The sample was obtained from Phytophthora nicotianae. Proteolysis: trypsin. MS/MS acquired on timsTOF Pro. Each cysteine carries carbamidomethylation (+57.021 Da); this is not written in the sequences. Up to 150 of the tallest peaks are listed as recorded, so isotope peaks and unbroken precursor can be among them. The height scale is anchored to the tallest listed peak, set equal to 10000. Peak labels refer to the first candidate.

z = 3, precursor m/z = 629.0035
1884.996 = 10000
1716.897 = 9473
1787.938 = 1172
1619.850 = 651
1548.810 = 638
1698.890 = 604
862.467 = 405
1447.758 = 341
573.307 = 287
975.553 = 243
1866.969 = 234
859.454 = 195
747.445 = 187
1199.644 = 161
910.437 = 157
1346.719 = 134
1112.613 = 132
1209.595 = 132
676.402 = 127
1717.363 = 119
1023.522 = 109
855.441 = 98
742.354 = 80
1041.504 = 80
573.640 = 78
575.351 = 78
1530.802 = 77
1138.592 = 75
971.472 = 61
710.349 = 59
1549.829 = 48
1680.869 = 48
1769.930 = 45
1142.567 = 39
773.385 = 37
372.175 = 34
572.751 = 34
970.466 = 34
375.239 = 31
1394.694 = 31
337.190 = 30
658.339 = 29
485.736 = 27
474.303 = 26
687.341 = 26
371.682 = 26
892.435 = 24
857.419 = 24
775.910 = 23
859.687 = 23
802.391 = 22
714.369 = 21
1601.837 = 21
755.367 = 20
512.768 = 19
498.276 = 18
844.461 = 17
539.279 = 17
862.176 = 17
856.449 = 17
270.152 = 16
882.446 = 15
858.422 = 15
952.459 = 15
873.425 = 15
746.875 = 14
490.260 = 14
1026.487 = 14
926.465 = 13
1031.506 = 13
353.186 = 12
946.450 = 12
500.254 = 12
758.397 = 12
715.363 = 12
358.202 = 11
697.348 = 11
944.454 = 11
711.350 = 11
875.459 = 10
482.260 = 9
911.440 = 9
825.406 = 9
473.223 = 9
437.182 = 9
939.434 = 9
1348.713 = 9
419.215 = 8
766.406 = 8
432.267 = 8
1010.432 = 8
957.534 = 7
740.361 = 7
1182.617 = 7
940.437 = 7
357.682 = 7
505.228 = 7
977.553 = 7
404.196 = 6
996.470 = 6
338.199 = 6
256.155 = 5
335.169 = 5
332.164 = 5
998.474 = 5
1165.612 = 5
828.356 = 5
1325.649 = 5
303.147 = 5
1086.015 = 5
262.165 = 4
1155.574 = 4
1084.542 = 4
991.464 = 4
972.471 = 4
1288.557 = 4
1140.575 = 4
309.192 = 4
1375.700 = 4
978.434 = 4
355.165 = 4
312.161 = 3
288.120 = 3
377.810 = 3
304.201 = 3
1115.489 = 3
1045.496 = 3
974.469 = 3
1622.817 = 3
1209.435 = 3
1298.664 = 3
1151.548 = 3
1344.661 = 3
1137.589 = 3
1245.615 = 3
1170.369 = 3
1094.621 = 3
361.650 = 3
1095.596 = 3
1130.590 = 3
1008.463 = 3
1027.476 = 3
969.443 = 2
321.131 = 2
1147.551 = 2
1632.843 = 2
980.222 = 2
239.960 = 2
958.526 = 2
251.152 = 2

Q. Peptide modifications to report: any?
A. No, there is none to report.

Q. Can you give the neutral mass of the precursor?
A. Neutral mass: 1883.989 Da; formula: (m/z − 1.00728) × 3.

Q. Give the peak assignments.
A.
375.239,y(3) +LSR
474.303,y(4) +V
575.351,y(5) +T
676.402,y(6) +T
747.445,y(7) +A
862.467,y(8) +D
975.553,y(9) +L
1112.613,y(10) +H
1199.644,y(11) +S
1346.719,y(12) +F
1447.758,y(13) +T
1548.810,y(14) +T
1619.850,y(15) +A
1716.897,y(16) +P
1787.938,y(17) +A
337.190,b(4)
773.385,b(8)
1023.522,b(10) +HL
1209.595,b(12) +DA
844.461,y(8)-H2O
957.534,y(9)-H2O
1182.617,y(11)-NH3
1530.802,y(14)-H2O
1601.837,y(15)-H2O
1698.890,y(16)-H2O
1769.930,y(17)-H2O
892.435,b(9)-H2O
697.348,b(14)-H2O++
746.875,b(15)-H2O++
309.192,a(4)
1884.996,parent
251.152,int HL
288.120,int DAT

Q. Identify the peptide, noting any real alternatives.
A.
#1 PAPATTFSHLDATTVLSR | 99%

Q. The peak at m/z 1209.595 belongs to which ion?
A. What appears at m/z 1209.595 is b(12), namely the first 12 residues (PAPATTFSHLDA), charge 1+.